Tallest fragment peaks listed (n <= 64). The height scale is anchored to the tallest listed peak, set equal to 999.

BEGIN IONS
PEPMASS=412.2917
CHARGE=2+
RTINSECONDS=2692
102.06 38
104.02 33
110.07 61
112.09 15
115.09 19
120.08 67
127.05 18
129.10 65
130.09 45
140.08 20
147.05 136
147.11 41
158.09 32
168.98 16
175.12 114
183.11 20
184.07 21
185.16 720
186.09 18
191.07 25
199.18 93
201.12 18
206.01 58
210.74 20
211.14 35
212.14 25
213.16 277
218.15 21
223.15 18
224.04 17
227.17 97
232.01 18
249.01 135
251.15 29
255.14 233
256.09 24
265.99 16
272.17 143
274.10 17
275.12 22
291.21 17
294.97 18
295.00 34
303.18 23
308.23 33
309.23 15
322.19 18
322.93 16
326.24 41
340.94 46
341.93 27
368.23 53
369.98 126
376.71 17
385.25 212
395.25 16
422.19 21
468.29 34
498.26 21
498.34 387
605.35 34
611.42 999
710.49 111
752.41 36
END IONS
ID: LVLLLPR
P(correct): 0.65
Could also be: LVLLIPR [0.35]
Measured neutral mass: 822.569 Da
Marked peaks for the leading candidate:
175.12,y_1
272.17,y_2
385.25,y_3
498.34,y_4
611.42,y_5
710.49,y_6
213.16,b_2
326.24,b_3
158.09,y_1-NH3
255.14,y_2-NH3
368.23,y_3-NH3
308.23,b_3-H2O
185.16,a_2
199.18,internal-LL-CO
211.14,internal-LP
227.17,internal-LL
112.09,R-NH3 immonium

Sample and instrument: Cleavage enzyme: trypsin. Note that the instrument was Q Exactive HF.